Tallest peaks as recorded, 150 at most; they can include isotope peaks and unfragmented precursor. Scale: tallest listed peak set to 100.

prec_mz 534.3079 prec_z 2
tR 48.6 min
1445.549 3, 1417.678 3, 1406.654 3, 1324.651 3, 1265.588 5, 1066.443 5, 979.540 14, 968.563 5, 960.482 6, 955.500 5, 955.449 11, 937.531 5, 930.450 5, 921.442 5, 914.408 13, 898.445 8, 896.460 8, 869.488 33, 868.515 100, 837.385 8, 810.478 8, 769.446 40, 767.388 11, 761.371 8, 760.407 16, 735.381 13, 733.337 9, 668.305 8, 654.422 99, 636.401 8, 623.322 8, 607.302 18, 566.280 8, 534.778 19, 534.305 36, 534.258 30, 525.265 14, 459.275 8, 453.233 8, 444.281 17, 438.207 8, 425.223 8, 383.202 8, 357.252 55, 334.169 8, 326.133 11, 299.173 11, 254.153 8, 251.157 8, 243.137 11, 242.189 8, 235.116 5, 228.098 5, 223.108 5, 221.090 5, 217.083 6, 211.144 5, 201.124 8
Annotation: 201.124: internal-LS; 211.144: internal-PL; 242.189: y2-H2O; 299.173: b3; 357.252: y3; 444.281: y4; 607.302: b6-NH3; 636.401: y6-H2O; 654.422: y6; 769.446: y7; 868.515: y8; 979.540: y9-NH3
Proposed peptide: AQVDPLSPLK
ID confidence: 0.99
Mods: none
Molecular formula: C48H82N12O15
Mass error: -0.9 ppm
Share of listed intensity explained: 47%
Bond coverage: 5 of 9
Measured neutral mass: 1066.601 Da

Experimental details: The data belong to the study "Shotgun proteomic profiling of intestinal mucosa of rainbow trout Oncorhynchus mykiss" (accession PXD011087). Biological source: Oncorhynchus mykiss. The sample: material: posterior intestinal mucosa; treatment: mock exposure (sterile tryptic soya broth); time: 3 days post exposure; extract: FASP tryptic digest. Protease: trypsin. Mass spectrometer: TripleTOF 5600.